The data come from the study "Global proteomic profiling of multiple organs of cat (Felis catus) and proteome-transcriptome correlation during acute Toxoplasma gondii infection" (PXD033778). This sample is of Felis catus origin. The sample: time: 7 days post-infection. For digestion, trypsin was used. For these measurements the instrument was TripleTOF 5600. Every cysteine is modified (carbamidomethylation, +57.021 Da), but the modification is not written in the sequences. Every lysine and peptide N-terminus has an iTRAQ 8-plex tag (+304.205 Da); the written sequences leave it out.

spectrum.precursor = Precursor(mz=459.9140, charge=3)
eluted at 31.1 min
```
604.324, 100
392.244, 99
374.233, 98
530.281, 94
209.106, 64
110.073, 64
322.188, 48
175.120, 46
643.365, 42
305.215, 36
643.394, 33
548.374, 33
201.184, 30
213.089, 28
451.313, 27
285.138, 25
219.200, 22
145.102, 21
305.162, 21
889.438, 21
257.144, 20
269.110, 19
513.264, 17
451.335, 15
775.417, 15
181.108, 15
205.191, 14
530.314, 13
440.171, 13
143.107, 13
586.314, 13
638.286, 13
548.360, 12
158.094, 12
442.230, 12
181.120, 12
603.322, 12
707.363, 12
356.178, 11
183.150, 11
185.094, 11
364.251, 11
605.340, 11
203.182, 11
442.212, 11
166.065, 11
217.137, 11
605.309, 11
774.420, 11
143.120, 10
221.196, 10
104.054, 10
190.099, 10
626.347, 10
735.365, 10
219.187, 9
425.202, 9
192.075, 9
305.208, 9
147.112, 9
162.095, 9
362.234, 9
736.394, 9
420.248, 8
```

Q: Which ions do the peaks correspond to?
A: b3+ 604.324 | b1+ 392.244 | y4+ 530.281 | Imm-H 110.073 | y2+ 322.188 | y1+ 175.120 | y5+ 643.365 | cleaved tag 305.215 | internal-PD 213.089 | y2-NH3+ 305.162 | y7+ 889.438 | y4-NH3+ 513.264 | b3-H2O+ 586.314 | y1-NH3+ 158.094 | a1+ 364.251 | y3-NH3+ 442.212 | y6+ 774.420 | Imm-M 104.054 | y5-NH3+ 626.347 | b4+ 735.365

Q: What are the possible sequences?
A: SPDMLAHFR
Conf.: very strong

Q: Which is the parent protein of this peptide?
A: AP-1 complex subunit gamma (AP1G1, A0ABI7WC05), residues 205 to 213.